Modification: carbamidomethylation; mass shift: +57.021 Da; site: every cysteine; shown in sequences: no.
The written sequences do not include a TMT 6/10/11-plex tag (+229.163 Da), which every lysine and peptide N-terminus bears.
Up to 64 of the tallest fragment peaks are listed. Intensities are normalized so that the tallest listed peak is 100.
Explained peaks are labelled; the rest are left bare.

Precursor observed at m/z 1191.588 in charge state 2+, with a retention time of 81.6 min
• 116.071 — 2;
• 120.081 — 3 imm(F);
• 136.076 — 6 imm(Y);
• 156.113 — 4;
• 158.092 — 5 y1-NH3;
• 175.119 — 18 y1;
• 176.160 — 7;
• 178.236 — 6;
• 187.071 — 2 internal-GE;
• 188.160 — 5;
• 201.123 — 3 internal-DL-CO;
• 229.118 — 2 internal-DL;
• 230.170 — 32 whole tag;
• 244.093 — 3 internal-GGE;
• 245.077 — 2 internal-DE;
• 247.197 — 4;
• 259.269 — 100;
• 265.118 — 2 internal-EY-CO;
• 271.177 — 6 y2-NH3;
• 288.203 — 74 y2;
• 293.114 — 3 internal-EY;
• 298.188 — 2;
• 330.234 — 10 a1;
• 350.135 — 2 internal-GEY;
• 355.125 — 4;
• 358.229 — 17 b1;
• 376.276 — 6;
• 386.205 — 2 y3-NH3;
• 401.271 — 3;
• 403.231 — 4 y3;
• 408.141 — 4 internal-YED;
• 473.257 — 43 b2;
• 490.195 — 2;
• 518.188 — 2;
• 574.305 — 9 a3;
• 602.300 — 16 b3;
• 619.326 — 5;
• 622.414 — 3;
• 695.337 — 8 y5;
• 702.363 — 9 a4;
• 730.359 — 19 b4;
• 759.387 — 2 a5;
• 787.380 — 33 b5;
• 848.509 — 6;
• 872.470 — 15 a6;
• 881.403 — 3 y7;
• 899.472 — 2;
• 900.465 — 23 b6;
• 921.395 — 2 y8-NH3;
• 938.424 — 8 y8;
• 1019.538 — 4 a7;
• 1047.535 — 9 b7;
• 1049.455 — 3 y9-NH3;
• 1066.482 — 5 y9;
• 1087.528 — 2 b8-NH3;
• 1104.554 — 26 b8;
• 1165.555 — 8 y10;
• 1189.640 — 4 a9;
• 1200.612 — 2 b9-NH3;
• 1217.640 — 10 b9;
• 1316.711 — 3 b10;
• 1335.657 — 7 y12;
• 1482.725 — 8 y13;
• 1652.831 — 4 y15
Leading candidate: QDEQGLFGIVQGGEYEDLR
Chance of being right: 0.99
Not ruled out: none close
Formula: C101[13C]4H161N26[15N]O36
Bonds covered: 16 of 18
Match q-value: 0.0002
From protein: Queuine tRNA-ribosyltransferase (tgt, O32053)
Protein positions: 183-201
Species: Bacillus subtilis

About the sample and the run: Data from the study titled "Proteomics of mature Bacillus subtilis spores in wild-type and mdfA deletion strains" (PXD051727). The sample was sourced from Bacillus subtilis PY79. Sample conditions: strain: PY79; material: mature spores; extract: high pH reversed-phase peptide fraction; fraction: 1. The peptides result from digestion with trypsin. Spectra from Orbitrap Fusion.